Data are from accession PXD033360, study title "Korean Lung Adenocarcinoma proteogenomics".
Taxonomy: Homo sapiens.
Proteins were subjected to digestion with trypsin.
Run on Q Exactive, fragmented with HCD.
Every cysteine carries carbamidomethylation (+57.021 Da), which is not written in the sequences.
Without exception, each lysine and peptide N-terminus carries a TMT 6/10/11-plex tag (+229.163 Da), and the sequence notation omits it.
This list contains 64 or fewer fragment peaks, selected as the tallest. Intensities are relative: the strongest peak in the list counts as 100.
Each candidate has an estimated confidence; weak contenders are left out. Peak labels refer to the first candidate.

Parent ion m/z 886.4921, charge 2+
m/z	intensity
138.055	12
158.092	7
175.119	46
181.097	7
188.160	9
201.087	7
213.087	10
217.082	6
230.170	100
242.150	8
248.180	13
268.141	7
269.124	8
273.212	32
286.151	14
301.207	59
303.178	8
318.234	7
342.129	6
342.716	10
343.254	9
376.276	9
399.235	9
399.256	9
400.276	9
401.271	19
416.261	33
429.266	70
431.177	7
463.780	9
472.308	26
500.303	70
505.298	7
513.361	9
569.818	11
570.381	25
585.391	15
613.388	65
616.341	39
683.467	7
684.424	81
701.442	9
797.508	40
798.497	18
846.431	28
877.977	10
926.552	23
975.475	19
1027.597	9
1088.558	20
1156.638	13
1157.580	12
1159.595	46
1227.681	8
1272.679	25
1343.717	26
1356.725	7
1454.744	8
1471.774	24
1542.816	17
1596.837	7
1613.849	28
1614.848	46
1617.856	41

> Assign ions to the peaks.
175.119 [y1]; 303.178 [y2]; 416.261 [y3]; 616.341 [y5]; 846.431 [y7]; 975.475 [y8]; 1088.558 [y9]; 1159.595 [y10]; 1272.679 [y11]; 1343.717 [y12]; 1471.774 [y13]; 301.207 [b1]; 429.266 [b2]; 500.303 [b3]; 613.388 [b4]; 684.424 [b5]; 797.508 [b6]; 926.552 [b7]; 1027.597 [b8]; 1156.638 [b9]; 1227.681 [b10]; 1356.725 [b11]; 158.092 [y1-NH3]; 286.151 [y2-NH3]; 399.235 [y3-NH3]; 1454.744 [y13-NH3]; 273.212 [a1]; 401.271 [a2]; 472.308 [a3]; 585.391 [a4]; 877.977 [precursor-NH3²⁺]; 201.087 [internal EA]; 242.150 [internal LQ]; 431.177 [internal ETEA]; 230.170 [whole tag]

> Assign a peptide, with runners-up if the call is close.
AQALAIETEAELQR
Match probability: 0.99
Alternatives: none close

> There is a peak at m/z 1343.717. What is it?
The ion observed at m/z 1343.717 is y12. It represents the last 12 residues (ALAIETEAELQR), charge 1+.